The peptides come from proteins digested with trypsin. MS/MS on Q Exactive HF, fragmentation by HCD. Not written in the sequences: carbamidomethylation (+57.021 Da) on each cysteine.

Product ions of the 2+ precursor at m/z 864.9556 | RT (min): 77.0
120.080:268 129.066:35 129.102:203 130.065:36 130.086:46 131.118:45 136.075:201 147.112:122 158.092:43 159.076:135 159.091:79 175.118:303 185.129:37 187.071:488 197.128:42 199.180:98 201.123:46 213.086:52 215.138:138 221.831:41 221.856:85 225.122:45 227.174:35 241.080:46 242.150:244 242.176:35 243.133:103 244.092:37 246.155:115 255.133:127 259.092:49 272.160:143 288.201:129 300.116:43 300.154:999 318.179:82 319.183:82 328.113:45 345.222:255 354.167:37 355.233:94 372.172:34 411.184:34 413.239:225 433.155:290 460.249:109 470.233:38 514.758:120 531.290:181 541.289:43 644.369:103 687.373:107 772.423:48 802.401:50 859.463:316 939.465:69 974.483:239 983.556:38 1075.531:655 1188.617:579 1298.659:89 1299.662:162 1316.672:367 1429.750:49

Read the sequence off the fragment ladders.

For the precursor at m/z 864.9556 in charge state 2+, the neutral mass is 1727.897 Da.

The y ladder begins at 19.018 (water plus a proton) and is read from the C-terminus:
y1 175.118: +156.100 = R
y2 246.155: +71.037 = A
y3 345.222: +99.067 = V
y4 460.249: +115.027 = D
y5 531.290: +71.041 = A
y6 644.369: +113.079 = L/I
y7 772.423: +128.054 = Q
y8 859.463: +87.040 = S
y9 974.483: +115.020 = D
y10 1075.531: +101.048 = T
y11 1188.617: +113.086 = L/I
y12 1316.672: +128.055 = Q
y13 1429.750: +113.078 = L/I
Delta mass, final y ion to intact peptide (MH+): 299.15 = a gap that fits L/I + W (order open)

With a proton (1.007) as the starting point, the b ladder from the N-terminus reads:
b? 187.071: +186.064 = a gap that fits W, or A + D, or E + G (order open)
b? 300.154: +113.083 = L/I
b? 413.239: +113.085 = L/I
b? 541.289: +128.050 = Q

Combined: <gap 186.064>LLQLTDSQLADVAR. These steps give only the mass of each gap. Mass does not tell L from I, so L stands for either.

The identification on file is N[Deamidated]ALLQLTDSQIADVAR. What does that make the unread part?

The gap of 186.064 is N[Deamidated]A, calculated 186.064.
The peptide's calculated mass is 1727.905 Da.

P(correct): 98%
Fragment annotation:
300.154,b3
1075.531,y10
1188.617,y11
187.071,b2
1316.672,y12
859.463,y8
175.118,y1
345.222,y3
242.150,internal LQ
974.483,y9
413.239,b4
531.290,y5
1299.662,y12-17
272.160,a3
215.138,internal LT
159.076,a2
246.155,y2
460.249,y4
644.369,y6
199.180,internal LL-28
355.233,internal LLQ
1298.659,y12-18
939.465,b9-18
1429.750,y13
772.423,y7
158.092,y1-17
541.289,b5
197.128,internal LT-18
185.129,internal AL
227.174,internal LL